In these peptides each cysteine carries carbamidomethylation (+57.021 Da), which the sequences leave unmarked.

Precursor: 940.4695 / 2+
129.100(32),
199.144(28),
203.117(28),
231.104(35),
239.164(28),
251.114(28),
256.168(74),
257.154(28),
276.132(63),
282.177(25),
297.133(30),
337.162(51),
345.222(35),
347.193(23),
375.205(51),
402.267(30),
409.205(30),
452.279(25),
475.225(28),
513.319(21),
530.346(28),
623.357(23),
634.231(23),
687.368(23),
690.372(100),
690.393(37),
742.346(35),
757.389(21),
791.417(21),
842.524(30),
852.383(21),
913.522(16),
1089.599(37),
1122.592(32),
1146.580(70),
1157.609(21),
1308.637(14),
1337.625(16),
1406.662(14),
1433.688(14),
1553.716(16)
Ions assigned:
ion	m/z
y4	402.27
y12	1146.58
y14 +ME	1406.66
y15 +F	1553.72
b2 +VV	199.14
b3 +G	256.17
Best hit: VVGAFMEGGSGDENKALAK
Probability correct: 0.90
Elemental formula: C80H130N22O28S
Calculated monoisotopic mass: 1878.9146 Da
Mass error: +5.3 ppm
Matched intensity: 18%
Bonds covered: 6 of 18
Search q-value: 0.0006
Observed mass: 1878.924 Da
Residues the ladder does not order: M6-E7, G8-K15, A16-K19

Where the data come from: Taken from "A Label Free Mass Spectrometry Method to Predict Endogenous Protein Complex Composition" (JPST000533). The sample was obtained from Arabidopsis thaliana. Digestion protease: trypsin.